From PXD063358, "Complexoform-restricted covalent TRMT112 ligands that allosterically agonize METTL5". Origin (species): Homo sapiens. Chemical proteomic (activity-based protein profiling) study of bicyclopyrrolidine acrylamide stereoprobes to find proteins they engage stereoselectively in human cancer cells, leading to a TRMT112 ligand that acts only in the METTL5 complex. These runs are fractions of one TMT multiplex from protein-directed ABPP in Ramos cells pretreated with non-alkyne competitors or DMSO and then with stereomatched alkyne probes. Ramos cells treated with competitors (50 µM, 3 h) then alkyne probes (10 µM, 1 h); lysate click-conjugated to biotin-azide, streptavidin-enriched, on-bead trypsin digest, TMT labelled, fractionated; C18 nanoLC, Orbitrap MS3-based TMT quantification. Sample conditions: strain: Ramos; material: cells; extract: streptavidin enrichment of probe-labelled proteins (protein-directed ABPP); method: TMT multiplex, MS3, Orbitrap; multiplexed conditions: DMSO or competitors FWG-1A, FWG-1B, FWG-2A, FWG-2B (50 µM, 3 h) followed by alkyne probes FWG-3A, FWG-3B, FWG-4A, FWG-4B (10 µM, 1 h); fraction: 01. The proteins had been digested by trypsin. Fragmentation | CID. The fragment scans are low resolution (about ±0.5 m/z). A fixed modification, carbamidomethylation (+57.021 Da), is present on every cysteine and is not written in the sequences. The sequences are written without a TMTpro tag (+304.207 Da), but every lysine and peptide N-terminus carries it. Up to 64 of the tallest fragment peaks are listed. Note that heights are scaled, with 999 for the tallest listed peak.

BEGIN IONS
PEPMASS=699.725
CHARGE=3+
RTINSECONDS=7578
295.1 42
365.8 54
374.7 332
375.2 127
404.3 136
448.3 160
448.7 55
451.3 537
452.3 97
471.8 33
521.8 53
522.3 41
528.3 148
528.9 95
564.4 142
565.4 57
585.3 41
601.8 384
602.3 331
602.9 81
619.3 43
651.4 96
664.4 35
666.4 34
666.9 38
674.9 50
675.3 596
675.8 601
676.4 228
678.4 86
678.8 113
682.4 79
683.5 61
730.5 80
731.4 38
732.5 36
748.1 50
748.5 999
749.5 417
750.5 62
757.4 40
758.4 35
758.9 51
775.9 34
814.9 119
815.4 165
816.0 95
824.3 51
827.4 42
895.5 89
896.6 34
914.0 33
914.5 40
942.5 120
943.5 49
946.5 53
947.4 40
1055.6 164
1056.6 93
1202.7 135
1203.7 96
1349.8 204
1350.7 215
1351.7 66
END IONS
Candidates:
1) VPYYDLFM(ox)PSLK, strong, 95%
2) VPYYDIFM(ox)PSLK, very weak, 5%
I/L variants: identical fragment masses.
Modified residues: oxidation on M8
Theoretical neutral mass: 2096.1513 Da
Explained intensity: 66%
Backbone bonds with an ion: 10 of 11
Precursor neutral mass: 2096.153 Da
Order not shown by the fragments: P2-Y3
Interpreted peaks for the first candidate:
* 374.7 = y4^2+
* 404.3 = b1
* 448.3 = y5^2+
* 451.3 = y1
* 452.3 = y1 iso1
* 521.8 = y6^2+
* 528.3 = b6^2+
* 564.4 = y2
* 565.4 = y2 iso1
* 601.8 = b7^2+
* 651.4 = y3
* 664.4 = b3
* 666.4 = b8-18^2+
* 675.8 = b8^2+
* 730.5 = y4-18
* 731.4 = y4-18 iso1
* 748.5 = y4
* 749.5 = y4 iso1
* 814.9 = b11-18^2+
* 827.4 = b4
* 895.5 = y5
* 896.6 = y5 iso1
* 914.5 = a5
* 942.5 = b5
* 943.5 = b5 iso1
* 1055.6 = b6
* 1056.6 = b6 iso1
* 1202.7 = b7
* 1203.7 = b7 iso1
* 1349.8 = b8
* 1350.7 = b8 iso1